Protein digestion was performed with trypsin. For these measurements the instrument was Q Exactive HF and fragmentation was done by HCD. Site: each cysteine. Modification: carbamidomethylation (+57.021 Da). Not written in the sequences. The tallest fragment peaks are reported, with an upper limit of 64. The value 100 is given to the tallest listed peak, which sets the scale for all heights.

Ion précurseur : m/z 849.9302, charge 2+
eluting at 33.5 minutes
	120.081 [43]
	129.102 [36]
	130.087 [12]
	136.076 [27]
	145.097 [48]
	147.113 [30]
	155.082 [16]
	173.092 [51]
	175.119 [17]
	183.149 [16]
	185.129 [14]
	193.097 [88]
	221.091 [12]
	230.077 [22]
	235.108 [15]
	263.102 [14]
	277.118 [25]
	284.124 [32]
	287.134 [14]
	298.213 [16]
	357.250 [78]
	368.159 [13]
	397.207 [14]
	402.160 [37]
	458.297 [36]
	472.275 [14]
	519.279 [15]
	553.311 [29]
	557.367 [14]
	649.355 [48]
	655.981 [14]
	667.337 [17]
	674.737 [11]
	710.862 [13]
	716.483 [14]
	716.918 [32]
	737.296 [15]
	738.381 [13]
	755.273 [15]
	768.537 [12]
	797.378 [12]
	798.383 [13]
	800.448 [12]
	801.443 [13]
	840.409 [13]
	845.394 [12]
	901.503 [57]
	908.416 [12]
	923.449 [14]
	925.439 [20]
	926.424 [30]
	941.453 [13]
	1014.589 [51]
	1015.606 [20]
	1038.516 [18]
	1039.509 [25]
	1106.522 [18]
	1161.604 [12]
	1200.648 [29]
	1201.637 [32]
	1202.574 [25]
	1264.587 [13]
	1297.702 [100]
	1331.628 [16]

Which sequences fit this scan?
* TANDPGEITNEVTPIK | 0.99

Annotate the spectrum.
129.102  y1-H2O
130.087  y1-NH3
145.097  a2
147.113  y1
155.082  b2-H2O
173.092  b2
230.077  int. ND
284.124  int. PGE
287.134  b3
357.250  y3
397.207  int. PGEI
402.160  b4
458.297  y4
557.367  y5
649.355  y12++
800.448  y7
901.503  y8
1014.589  y9
1200.648  y11
1297.702  y12

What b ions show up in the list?
b2, b3 and b4.

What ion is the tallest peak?
The peak at m/z 1297.702 belongs to y12, i.e. the last 12 residues (PGEITNEVTPIK), charge 1+.

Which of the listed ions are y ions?
y1, y3, y4, y5, y7, y8, y9, y11 and y12.